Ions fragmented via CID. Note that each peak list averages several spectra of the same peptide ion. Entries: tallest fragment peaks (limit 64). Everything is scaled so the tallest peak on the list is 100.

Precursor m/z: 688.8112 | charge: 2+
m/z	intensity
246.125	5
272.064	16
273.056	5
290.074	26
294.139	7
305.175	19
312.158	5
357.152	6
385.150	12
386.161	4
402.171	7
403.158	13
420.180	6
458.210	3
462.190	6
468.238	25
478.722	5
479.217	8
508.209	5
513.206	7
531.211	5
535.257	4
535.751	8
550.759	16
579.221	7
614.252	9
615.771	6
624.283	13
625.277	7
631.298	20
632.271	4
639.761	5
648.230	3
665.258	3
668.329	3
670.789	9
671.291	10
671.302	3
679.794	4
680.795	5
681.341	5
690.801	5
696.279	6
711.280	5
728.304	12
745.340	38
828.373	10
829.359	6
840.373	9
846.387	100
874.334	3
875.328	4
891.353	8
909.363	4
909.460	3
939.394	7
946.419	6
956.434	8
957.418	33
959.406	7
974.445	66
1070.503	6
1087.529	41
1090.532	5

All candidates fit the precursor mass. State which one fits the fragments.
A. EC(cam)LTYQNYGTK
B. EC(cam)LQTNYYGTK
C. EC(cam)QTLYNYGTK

EC(cam)LQTNYYGTK, candidate B.

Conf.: very high
Peak annotations: y3 305.175, y4 468.238, y5 631.298, y6 745.340, y7 846.387, y8 974.445, y9 1087.529, y10^2 624.283, b2 290.074, b3 403.158, b4 531.211, b7 909.363, y7-18 828.373, y7-17 829.359, y8-18 956.434, y8-17 957.418, y8-18^2 478.722, y8-17^2 479.217, y9-17 1070.503, y9-18^2 535.257, y9-17^2 535.751, y10-17^2 615.771, b2-18 272.064, b3-18 385.150, b4-18 513.206, b5-18 614.252, b7-18 891.353, prec-18^2 679.794, int C(cam)LQ 402.171